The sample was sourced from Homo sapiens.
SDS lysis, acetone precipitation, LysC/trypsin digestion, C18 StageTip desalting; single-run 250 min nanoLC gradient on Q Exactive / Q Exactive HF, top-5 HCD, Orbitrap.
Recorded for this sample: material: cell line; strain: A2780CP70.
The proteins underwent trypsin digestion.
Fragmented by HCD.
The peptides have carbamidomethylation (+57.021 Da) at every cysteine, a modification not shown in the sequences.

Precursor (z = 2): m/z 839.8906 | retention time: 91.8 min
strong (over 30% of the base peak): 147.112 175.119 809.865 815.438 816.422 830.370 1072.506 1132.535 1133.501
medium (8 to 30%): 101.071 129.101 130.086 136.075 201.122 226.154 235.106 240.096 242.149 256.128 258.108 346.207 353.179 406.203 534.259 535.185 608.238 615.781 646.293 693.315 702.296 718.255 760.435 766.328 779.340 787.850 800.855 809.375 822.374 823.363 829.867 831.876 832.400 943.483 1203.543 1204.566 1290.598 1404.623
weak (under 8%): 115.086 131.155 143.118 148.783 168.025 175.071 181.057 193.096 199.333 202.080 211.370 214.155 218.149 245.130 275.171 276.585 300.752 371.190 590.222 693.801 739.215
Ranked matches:
- SSVN(+0.98)SMEQPALQGSSR | 90%
Modifications: deamidation on N4; Formula: C66H111N21O28S; Calculated monoisotopic mass: 1677.7628 Da; Intensity explained: 24%; Bonds covered: 7 of 15; Protein match: KAT8 regulatory NSL complex subunit 1 (KANSL1, Q7Z3B3)
Assigned peaks: 101.07: imm(Q); 175.07: b2; 175.12: y1; 256.13: b3-H2O; 406.20: y4; 534.26: y5; 590.22: b6-NH3; 787.85: y15-NH3++; 815.44: y8; 943.48: y9; 1290.60: y12